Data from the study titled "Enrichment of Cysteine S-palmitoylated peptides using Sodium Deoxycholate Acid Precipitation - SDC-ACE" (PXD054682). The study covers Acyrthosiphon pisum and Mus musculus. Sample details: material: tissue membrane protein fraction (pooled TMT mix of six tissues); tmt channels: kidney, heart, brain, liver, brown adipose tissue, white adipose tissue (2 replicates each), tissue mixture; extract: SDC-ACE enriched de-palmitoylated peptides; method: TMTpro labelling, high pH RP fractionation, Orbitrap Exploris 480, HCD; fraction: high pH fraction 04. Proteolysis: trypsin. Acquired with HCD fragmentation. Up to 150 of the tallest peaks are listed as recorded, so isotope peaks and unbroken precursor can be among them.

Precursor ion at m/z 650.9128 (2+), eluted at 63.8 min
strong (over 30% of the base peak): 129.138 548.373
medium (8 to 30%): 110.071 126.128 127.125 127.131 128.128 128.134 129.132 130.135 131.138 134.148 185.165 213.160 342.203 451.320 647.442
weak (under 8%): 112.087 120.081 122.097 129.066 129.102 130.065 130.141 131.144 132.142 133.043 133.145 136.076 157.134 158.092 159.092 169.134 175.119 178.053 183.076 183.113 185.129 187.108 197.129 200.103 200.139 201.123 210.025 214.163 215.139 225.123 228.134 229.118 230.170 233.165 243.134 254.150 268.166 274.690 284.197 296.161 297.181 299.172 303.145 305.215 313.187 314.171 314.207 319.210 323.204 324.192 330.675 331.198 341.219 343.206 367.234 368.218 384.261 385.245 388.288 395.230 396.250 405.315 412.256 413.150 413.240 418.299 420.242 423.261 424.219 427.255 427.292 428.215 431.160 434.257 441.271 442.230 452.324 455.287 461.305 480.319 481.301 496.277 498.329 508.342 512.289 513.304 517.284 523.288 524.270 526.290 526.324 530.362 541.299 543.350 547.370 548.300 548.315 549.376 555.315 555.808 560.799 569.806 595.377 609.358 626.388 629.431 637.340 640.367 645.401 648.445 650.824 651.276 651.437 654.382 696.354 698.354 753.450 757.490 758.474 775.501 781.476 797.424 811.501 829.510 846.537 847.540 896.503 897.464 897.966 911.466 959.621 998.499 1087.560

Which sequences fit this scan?
1. LVEIAQVPK[+304.2071] - confident

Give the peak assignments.
y(2): 548.37
reporter ion: 129.14
reporter ion: 130.14
b(3): 342.20
reporter ion: 127.13
reporter ion: 127.13
b(2): 213.16
reporter ion: 128.13
reporter ion: 134.15
reporter ion: 128.13
reporter ion: 129.13
a(2): 185.17
y(1): 451.32
reporter ion: 126.13
y(3): 647.44
reporter ion: 131.14
y(2) 13C: 549.38
int. AQ: 200.10
y(5): 846.54
reporter ion: 130.14
whole tag: 305.22
int. IAQ: 313.19
int. VEIA: 413.24
y(4)-NH3: 758.47
int. VE: 229.12
int. EI-CO: 215.14
b(4): 455.29
b(5): 526.32
y(4): 775.50
int. EI: 243.13
int. AQV: 299.17
int. VP: 197.13
int. EIAQ: 442.23
int. EIA: 314.17
int. IA: 185.13
int. IAQV: 412.26
int. EIA-H2O: 296.16
reporter ion: 132.14
reporter ion: 131.14
b(6): 654.38
a(4): 427.29
int. QV: 228.13
b(3)-H2O: 324.19
int. QV-CO: 200.14
y(4)-H2O: 757.49
b(3) 13C: 343.21
a(5): 498.33
int. IA-CO: 157.13
y(2)-H2O: 530.36
y(3) 13C: 648.45
a(3): 314.21
y(3)-H2O: 629.43
int. EI-H2O: 225.12
int. VE-CO: 201.12
y(1) 13C: 452.32
y(5) 13C: 847.54
b(2) 13C: 214.16
y(6): 959.62
y(6)^2: 480.32
a(6): 626.39
reporter ion: 133.15
b(7): 753.45
y(5)-NH3: 829.51
int. VP-CO: 169.13

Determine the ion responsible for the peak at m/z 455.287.
At m/z 455.287: b(4), corresponding to the first 4 residues (LVEI), charge 1+.

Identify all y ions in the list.
y1, y2, y3, y4, y5 and y6.

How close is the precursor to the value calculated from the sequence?
By calculation the m/z is 650.9116, which means an error of +1.8 ppm.